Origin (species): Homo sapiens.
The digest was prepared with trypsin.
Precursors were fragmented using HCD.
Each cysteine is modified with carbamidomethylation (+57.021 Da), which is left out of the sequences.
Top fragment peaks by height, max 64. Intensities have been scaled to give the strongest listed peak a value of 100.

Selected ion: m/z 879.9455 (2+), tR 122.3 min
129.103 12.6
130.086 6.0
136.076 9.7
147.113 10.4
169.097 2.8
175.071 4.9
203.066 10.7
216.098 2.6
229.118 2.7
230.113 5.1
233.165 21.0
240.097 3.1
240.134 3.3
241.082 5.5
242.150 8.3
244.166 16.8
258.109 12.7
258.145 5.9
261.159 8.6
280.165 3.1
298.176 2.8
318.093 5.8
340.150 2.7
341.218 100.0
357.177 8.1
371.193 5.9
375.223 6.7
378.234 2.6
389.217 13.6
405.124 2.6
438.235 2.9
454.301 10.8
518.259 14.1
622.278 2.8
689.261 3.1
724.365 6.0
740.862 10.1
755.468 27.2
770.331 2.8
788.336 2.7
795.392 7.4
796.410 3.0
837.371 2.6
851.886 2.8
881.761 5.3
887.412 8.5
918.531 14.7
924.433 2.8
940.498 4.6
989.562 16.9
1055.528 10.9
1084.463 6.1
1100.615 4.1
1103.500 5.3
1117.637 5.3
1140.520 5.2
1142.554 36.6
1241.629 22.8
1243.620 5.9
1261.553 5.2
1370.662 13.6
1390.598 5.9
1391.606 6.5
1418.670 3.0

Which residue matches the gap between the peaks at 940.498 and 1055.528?
They sit 115.030 apart, and that matches aspartate (D) (residue mass 115.027).

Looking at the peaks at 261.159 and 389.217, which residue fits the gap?
Observed 128.058, residue mass 128.059, matched to glutamine (Q).

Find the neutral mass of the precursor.
First m/z − 1.00728, then × 2: 1757.876 Da.

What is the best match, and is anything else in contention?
{"FLQEVSDEDEILPPK": 0.99}

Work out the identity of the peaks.
y1 147.113, y2 244.166, y3 341.218, y4 454.301, y8 940.498, y9 1055.528, y10 1142.554, y11 1241.629, y12 1370.662, b2 261.159, b3 389.217, b4 518.259, b12 1418.670, y1-H2O 129.103, y1-NH3 130.086, y13-H2O++ 740.862, a2 233.165, internal-EV 229.118, internal-QE-CO 230.113, internal-QE-H2O 240.097, internal-LQ 242.150, internal-QE 258.109, internal-QEV 357.177, internal-LQE 371.193
Looks chimeric with: SDDSQPTVWPAHDVKDDYVFECEAGTQYQK, 4+, precursor 879.64. Ions: b2 203.066, b3 318.093, b4 405.124, y3 438.235, y6 724.365